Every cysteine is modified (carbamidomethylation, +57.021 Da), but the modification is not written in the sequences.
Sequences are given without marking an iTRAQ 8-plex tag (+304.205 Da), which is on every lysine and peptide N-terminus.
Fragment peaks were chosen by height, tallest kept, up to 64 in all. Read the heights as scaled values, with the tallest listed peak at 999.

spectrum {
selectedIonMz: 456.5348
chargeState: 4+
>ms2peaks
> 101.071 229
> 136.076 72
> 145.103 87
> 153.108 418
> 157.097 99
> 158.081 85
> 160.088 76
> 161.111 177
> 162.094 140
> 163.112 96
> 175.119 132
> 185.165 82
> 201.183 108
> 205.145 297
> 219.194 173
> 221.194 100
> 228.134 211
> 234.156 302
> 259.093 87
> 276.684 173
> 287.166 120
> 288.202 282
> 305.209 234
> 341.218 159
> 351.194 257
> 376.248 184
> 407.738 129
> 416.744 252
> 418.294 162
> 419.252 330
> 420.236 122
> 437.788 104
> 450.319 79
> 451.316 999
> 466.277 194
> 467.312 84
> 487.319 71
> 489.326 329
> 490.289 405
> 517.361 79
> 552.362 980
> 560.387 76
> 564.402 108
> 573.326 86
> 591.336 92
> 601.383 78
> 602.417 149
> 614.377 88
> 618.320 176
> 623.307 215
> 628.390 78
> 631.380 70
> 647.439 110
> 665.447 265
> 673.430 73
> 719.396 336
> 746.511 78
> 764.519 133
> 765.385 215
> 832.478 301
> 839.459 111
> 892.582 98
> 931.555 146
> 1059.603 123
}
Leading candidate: NATQLVQVLTK - secure, 99%
Modified residues: only the fixed ones; Formula: C67[13C]14H143N21[15N]2O23; Precursor mass error: -2.0 ppm; Bond coverage: 10 of 10; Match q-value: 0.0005; Source protein: Helicase C-terminal domain-containing protein (PTTT1_LOCUS30320, A0A8J9SZ15); Position in protein: 116-126; Measured neutral mass: 1822.110 Da; Order not fixed by the main ion series: none
Matched peaks:
ion	m/z
immonium Q	101.07
int(VQ)	228.13
y2++	276.68
cleaved tag	305.21
int(QLV)	341.22
b1	419.25
y5-H2O++	437.79
y1	451.32
y6-H2O++	487.32
b2	490.29
y2	552.36
b3-H2O	573.33
b3	591.34
y3-H2O	647.44
y3	665.45
b4	719.40
y4-H2O	746.51
y4	764.52
b5	832.48
b6	931.56
b7	1059.60

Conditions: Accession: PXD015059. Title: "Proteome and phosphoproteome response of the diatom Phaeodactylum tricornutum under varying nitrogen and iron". Taxonomy: Phaeodactylum tricornutum. Digest: trypsin. Data acquired on LTQ Orbitrap Velos.